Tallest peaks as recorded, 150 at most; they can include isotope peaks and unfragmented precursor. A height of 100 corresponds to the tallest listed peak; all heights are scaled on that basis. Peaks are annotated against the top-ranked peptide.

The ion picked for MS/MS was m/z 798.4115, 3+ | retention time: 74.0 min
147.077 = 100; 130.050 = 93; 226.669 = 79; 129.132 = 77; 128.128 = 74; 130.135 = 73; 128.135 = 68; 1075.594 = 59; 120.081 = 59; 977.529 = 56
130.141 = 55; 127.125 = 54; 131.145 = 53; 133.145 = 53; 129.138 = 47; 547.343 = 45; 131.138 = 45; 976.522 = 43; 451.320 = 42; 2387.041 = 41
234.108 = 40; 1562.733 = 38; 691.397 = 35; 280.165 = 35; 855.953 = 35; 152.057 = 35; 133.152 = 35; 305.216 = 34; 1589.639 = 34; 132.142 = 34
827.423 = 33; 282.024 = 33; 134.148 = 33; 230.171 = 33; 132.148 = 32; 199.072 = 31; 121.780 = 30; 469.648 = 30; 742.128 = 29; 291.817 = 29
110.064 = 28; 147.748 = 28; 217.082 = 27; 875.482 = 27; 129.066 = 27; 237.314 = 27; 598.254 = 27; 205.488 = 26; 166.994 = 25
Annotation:
147.077 → y1
234.108 → y2
547.343 → b2
691.397 → b4
976.522 → b7
1075.594 → b8
129.066 → y1-H2O
217.082 → y2-NH3
305.216 → cleaved tag
127.125 → tag reporter
128.128 → tag reporter
128.135 → tag reporter
129.132 → tag reporter
129.138 → tag reporter
130.135 → tag reporter
130.141 → tag reporter
131.138 → tag reporter
131.145 → tag reporter
132.142 → tag reporter
132.148 → tag reporter
133.145 → tag reporter
133.152 → tag reporter
134.148 → tag reporter
Call: (+304.21)-ELGSIDGVQQISLEDALSSQ
Assignment confidence: strong, 90%
Lower-ranked matches: none
Calculated mass: 2392.2294 Da
Error: -7.0 ppm
Explained intensity: 54%
Protein's organism: Homo sapiens
Cleavage: one end was not made by the enzyme
Residues whose order the peaks leave open: E1-L2, G3-S4, I5-G7, Q9-S18

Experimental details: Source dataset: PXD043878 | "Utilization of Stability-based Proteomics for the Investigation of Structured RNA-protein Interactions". Sample origin: Homo sapiens. The digesting enzyme was trypsin. Fragmentation was carried out by HCD, with Orbitrap Exploris 480 as the instrument.